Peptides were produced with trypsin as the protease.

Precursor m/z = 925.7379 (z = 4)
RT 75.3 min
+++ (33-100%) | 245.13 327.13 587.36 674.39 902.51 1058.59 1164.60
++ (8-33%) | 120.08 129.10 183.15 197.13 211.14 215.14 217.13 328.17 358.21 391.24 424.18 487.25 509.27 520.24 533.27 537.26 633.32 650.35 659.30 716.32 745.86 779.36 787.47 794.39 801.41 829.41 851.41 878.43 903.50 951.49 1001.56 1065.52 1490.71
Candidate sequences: unidentified
Observed mass: 3698.922 Da